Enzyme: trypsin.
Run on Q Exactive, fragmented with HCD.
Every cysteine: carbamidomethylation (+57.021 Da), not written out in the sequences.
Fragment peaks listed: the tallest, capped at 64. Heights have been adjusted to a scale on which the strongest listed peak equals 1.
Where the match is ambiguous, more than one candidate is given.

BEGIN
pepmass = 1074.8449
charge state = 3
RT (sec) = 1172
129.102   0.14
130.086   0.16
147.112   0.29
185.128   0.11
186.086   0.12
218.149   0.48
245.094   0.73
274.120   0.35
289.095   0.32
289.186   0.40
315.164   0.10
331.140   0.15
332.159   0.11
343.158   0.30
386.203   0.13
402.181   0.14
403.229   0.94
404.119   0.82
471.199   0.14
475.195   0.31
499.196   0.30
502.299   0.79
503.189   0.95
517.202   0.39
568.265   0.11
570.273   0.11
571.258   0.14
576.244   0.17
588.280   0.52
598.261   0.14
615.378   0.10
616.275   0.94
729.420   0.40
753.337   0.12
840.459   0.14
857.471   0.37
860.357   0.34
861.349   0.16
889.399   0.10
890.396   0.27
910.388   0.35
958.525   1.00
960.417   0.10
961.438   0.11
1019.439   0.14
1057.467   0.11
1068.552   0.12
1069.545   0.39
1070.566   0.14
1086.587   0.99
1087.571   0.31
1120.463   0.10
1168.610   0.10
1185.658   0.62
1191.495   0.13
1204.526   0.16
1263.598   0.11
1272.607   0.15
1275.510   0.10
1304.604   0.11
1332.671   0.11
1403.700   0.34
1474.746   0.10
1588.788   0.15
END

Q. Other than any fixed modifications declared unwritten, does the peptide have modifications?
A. Yes, this peptide has oxidation on M8 and oxidation on M19.

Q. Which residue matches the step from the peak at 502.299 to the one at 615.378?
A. The gap is 113.079, which matches leucine or isoleucine (L/I), residue mass 113.084.

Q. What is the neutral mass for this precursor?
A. Neutral mass = 3 × (m/z − 1.00728) = 3221.513 Da.

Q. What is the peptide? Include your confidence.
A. ICGADVPM[Oxidation]PYASNLENAAM[Oxidation]VQTQNIVNAAK
Estimated confidence: 99%

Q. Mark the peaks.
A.
y1-H2O: 129.102
y1-NH3: 130.086
y1: 147.112
int NA: 186.086
y2: 218.149
int PM[Oxidation]: 245.094
b2: 274.120
int CGA: 289.095
y3: 289.186
int SNL: 315.164
b3: 331.140
int PYA: 332.159
int GADV: 343.158
y4-NH3: 386.203
b4: 402.181
y4: 403.229
int CGAD: 404.119
b5-H2O: 499.196
y5: 502.299
b5: 517.202
int PM[Oxidation]PYA: 576.244
a6: 588.280
b6-H2O: 598.261
y6: 615.378
b6: 616.275
y7: 729.420
y8-NH3: 840.459
y8: 857.471
b8: 860.357
y9: 958.525
y10-H2O: 1068.552
y10-NH3: 1069.545
y10: 1086.587
b10: 1120.463
y11-NH3: 1168.610
y11: 1185.658
b11: 1191.495
y12: 1332.671
y13: 1403.700
y14: 1474.746
y15: 1588.788

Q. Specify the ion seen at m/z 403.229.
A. The signal at m/z 403.229 is annotated y4: the last 4 residues (NAAK), charge 1+.

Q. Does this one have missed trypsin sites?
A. Missed sites: 0.

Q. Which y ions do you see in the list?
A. y1, y2, y3, y4, y5, y6, y7, y8, y9, y10, y11, y12, y13, y14 and y15.

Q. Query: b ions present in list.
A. b2, b3, b4, b5, b6, b8, b10 and b11.